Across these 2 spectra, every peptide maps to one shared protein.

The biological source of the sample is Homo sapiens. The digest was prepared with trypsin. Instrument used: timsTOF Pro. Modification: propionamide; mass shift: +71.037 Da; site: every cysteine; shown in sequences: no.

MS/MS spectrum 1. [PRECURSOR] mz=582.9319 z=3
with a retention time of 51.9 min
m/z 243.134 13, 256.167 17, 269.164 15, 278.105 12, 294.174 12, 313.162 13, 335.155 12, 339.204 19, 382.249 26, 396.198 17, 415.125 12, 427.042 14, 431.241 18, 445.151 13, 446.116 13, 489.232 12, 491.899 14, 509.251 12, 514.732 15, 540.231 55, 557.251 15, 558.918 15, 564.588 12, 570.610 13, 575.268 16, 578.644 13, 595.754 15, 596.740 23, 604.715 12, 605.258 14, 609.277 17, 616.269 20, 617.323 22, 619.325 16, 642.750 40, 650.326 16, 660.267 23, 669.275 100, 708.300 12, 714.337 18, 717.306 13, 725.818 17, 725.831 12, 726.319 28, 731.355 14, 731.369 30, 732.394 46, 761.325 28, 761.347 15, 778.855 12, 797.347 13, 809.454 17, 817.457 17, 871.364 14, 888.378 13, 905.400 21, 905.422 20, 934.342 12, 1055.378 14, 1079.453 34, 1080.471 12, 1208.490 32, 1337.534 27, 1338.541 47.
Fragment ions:
y3 431.241
y4 617.323
y5 731.369
y6 905.400
y7 1079.453
y7²⁺ 540.231
y8 1208.490
y9 1337.534
y9²⁺ 669.275
y10²⁺ 725.818
y11²⁺ 761.325
y5-NH3 714.337
y6-NH3 888.378
y8-H2O²⁺ 595.754
y9-H2O²⁺ 660.267
y10-NH3²⁺ 717.306
b7-H2O 650.326
int. AAI 256.167
y10²⁺ 13C 726.319
Call: GPAAIEECCNWFHK
Confidence: 0.99

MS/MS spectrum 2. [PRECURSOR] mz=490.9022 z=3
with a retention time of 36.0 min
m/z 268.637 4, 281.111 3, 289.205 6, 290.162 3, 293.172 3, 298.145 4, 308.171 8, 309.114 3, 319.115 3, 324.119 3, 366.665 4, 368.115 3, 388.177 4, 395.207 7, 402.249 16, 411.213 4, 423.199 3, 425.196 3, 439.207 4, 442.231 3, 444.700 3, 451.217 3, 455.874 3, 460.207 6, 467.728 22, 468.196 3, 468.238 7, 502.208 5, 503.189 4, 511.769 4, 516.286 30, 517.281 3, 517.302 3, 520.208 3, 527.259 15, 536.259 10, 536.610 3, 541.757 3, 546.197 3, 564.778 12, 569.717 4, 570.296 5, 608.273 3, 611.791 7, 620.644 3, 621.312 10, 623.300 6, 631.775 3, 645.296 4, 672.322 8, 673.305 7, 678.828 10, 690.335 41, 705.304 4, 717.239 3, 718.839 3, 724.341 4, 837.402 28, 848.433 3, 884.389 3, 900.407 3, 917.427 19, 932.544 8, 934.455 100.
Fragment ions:
y3 402.249
y4 516.286
y5 690.335
y6 837.402
y7 934.455
y7²⁺ 467.728
y8²⁺ 536.259
y9²⁺ 564.778
y10²⁺ 621.312
y11²⁺ 678.828
y5-NH3 673.305
y7-NH3 917.427
b5-NH3 520.208
int. LGH 308.171
int. DLGH 423.199
int. GHPF 439.207
Call: NDLGHPFCNNLR
Confidence: 0.99

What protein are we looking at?
Glycogen debranching enzyme (AGL, P35573).